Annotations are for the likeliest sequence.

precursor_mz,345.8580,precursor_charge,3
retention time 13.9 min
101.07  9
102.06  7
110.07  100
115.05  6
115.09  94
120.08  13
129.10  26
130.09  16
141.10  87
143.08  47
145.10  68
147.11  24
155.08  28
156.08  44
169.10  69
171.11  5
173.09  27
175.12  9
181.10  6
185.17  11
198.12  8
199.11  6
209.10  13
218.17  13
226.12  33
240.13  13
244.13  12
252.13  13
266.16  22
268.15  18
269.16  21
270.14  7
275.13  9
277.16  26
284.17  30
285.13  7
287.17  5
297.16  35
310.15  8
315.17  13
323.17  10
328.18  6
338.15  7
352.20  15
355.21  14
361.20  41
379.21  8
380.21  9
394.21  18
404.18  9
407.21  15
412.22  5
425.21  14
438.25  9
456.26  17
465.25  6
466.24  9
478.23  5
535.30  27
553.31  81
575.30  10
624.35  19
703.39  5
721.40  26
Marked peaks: [(147.11, "y1"), (284.17, "y2"), (355.21, "y3"), (456.26, "y4"), (553.31, "y5"), (277.16, "y5++"), (624.35, "y6"), (721.40, "y7"), (361.20, "y7++"), (143.08, "b2"), (244.13, "b3"), (315.17, "b4"), (412.22, "b5"), (129.10, "y1-H2O"), (130.09, "y1-NH3"), (266.16, "y2-H2O"), (438.25, "y4-H2O"), (535.30, "y5-H2O"), (268.15, "y5-H2O++"), (703.39, "y7-H2O"), (352.20, "y7-H2O++"), (226.12, "b3-H2O"), (297.16, "b4-H2O"), (394.21, "b5-H2O"), (465.25, "b6-H2O"), (115.09, "a2"), (287.17, "a4"), (141.10, "int(AP-CO)"), (145.10, "int(AT-CO)"), (155.08, "int(AT-H2O)"), (169.10, "int(AP)"), (171.11, "int(PT-CO)"), (173.09, "int(AT)"), (181.10, "int(PT-H2O)"), (199.11, "int(PT)"), (209.10, "int(AH)"), (240.13, "int(APA)"), (252.13, "int(TAP-H2O)"), (270.14, "int(TAP)"), (310.15, "int(TAH)"), (407.21, "int(PTAH)"), (575.30, "int(PAPTAH)"), (110.07, "H immonium")]
What it could be:
#1 AATAPAPTAHK (confidence 0.99)
Mods: none
Chemical formula: C45H74N14O14
Calculated mass: 1034.5509 Da
Precursor error: +1.2 ppm
Cleavages seen: 9 of 10
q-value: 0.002
Protein match: Histone H1.10 (H1-10, Q92522)
Organism: Homo sapiens
Precursor neutral mass: 1034.552 Da
Cleavage: one end was not made by the enzyme
Residues the ladder does not order: none

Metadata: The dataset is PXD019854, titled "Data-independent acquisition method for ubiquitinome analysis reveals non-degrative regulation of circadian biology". Source species: Homo sapiens. The sample: strain: U2OS; material: cells; treatment: MG132 (proteasome inhibitor); dose: 10 µM; time: 4 h; medium: DMEM with 10% fetal bovine serum; extract: diGly (K-ε-GG) antibody enrichment; fraction: pool P2. The protein sample was treated with trypsin for digestion. Tandem mass spectra were obtained on Q Exactive by means of HCD fragmentation.